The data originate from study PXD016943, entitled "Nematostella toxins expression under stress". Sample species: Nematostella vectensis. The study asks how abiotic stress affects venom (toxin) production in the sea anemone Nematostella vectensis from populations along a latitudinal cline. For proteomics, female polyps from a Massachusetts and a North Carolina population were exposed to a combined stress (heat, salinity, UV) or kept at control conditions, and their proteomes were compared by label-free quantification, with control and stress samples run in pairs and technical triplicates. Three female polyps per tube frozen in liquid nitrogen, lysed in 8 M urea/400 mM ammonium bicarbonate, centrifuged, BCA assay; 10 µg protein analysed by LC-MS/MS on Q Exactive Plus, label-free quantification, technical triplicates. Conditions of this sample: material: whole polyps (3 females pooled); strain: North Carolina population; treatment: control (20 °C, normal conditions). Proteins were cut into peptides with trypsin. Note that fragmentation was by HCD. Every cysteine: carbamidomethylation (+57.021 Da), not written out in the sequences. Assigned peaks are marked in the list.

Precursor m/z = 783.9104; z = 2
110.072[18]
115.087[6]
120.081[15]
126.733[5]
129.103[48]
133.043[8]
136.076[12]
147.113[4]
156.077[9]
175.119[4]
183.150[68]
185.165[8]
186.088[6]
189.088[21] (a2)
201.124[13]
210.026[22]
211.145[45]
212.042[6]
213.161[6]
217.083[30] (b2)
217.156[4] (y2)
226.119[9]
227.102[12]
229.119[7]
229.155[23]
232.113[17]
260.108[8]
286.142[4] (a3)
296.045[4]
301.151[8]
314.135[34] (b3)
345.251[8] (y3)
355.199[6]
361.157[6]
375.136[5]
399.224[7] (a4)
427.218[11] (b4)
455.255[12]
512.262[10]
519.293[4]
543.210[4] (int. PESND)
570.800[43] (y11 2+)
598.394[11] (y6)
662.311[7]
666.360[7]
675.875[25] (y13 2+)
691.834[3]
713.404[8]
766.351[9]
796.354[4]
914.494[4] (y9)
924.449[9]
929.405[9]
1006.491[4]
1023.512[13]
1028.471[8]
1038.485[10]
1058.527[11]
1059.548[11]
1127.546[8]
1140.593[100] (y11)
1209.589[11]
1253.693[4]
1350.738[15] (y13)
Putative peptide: SEPLPESNDGPVKVV, 0.99
Chemical formula: C68H111N17O25; Precursor mass error: +8.0 ppm; Matched intensity: 36%; Bond coverage: 7 of 14; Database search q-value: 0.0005; Protein match: Protein disulfide-isomerase (NEMVEDRAFT_v1g218982, A7SXD7); Species: Nematostella vectensis; Cleavage: one end was not made by the enzyme; Order taken from the database: S1-E2, P5-E6, S7-D9, G10-V12